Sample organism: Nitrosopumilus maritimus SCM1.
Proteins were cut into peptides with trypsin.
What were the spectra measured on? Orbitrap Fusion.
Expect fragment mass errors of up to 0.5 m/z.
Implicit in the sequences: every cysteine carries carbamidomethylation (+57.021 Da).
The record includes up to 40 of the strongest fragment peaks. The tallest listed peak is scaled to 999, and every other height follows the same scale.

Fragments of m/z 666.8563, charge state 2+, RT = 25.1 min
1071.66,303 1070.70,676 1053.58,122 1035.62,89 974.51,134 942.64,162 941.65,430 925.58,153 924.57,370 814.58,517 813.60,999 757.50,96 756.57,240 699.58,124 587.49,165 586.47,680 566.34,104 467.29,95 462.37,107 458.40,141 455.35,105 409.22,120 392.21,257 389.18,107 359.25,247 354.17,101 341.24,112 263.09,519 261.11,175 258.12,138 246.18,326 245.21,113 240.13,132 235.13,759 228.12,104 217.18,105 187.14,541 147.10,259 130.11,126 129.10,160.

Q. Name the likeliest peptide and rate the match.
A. MMEQGGIGAVIVK (firm)

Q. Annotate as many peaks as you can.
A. 147.10 (y(1)), 246.18 (y(2)), 359.25 (y(3)), 458.40 (y(4)), 586.47 (y(6)), 699.58 (y(7)), 756.57 (y(8)), 813.60 (y(9)), 941.65 (y(10)), 1070.70 (y(11)), 263.09 (b(2)), 392.21 (b(3)), 974.51 (b(10)), 129.10 (y(1)-H2O), 341.24 (y(3)-H2O), 924.57 (y(10)-NH3), 1053.58 (y(11)-NH3), 245.21 (b(2)-H2O), 235.13 (a(2)), 587.49 (y(6) iso1), 757.50 (y(8) iso1), 814.58 (y(9) iso1), 925.58 (y(10)-NH3 iso1), 942.64 (y(10) iso1), 1071.66 (y(11) iso1)

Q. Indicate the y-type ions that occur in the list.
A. y1, y2, y3, y4, y6, y7, y8, y9, y10 and y11.